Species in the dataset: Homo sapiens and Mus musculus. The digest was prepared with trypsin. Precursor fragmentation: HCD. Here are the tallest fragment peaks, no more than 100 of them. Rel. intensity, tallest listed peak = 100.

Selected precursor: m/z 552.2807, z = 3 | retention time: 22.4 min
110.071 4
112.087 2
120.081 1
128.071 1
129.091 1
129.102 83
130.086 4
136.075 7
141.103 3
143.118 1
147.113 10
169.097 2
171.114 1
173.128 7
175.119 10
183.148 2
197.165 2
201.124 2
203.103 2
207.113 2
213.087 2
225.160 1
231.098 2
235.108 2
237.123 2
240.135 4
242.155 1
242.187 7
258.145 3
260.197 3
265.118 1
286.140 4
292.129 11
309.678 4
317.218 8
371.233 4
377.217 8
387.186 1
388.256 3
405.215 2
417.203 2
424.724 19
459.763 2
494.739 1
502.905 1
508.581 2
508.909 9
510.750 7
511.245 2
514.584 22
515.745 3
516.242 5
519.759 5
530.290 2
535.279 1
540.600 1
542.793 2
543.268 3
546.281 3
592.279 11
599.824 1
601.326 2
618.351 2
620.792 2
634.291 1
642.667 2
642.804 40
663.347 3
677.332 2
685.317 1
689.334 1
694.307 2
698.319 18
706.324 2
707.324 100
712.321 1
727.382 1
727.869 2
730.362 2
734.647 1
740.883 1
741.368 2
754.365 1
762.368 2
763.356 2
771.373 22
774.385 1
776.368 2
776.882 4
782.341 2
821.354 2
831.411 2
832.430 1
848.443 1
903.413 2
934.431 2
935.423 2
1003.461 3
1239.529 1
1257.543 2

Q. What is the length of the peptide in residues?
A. Number of residues: 14.

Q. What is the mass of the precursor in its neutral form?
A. The value is 1653.820 Da, the product of (m/z − 1.00728) and 3.

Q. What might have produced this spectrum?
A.
1) IKETYGDTEAICRR	confident, 99%

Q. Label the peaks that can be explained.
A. 112.087: imm(R-NH3) | 136.075: imm(Y) | 175.119: y1 | 203.103: internal ET-CO | 213.087: internal ET-H2O | 225.160: b2-NH3 | 231.098: internal ET | 237.123: internal TY-CO | 240.135: internal KE-H2O | 242.187: b2 | 258.145: internal KE | 265.118: internal TY | 309.678: y5++ | 371.233: b3 | 417.203: y3-NH3 | 424.724: y7++ | 510.750: y9++ | 514.584: y13+++ | 530.290: y4-NH3 | 546.281: p-H2O+++ | 592.279: y10++ | 601.326: y5-NH3 | 618.351: y5 | 634.291: y11-NH3++ | 642.804: y11++ | 698.319: y12-H2O++ | 707.324: y12++ | 730.362: y6-NH3 | 762.368: y13-H2O++ | 771.373: y13++ | 831.411: y7-NH3 | 848.443: y7 | 1003.461: y9-NH3